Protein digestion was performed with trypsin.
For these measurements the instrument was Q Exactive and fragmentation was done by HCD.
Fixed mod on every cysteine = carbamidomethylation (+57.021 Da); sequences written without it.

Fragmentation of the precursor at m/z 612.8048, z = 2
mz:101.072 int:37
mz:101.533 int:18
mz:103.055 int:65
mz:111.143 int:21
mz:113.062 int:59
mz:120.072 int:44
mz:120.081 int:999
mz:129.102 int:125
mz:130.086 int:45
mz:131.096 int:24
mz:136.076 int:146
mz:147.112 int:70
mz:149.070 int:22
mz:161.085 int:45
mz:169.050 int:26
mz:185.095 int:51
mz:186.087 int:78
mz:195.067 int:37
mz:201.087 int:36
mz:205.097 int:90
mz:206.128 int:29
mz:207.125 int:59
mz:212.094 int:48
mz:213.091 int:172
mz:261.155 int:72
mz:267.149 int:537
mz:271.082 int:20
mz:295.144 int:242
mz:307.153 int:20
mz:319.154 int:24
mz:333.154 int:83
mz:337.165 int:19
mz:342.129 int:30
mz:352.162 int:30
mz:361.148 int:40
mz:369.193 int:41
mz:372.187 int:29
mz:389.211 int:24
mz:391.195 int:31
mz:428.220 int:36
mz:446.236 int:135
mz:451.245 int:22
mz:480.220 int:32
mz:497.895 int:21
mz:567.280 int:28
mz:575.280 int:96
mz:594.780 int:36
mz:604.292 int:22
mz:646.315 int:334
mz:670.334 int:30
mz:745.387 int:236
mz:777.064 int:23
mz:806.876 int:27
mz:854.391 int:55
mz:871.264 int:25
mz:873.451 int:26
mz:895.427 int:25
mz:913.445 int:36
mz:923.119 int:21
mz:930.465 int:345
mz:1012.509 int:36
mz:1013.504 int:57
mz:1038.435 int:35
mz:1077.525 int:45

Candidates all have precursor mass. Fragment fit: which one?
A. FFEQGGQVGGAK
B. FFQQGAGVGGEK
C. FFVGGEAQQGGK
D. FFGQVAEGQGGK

D, sequence FFGQVAEGQGGK.

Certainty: 0.99
Ion assignments:
101.07,imm Q
120.08,imm F
129.10,y1-H2O
130.09,y1-NH3
147.11,y1
186.09,GQ internal
201.09,AE internal
205.10,FG internal
261.16,y3
267.15,a2
295.14,b2
333.15,FGQ internal
352.16,b3
372.19,y4-NH3
389.21,y4
428.22,y9-H2O(2+)
446.24,y5
480.22,b4
575.28,y6
604.29,precursor-NH3(2+)
646.32,y7
745.39,y8
873.45,y9
913.45,y10-NH3
930.47,y10
1077.53,y11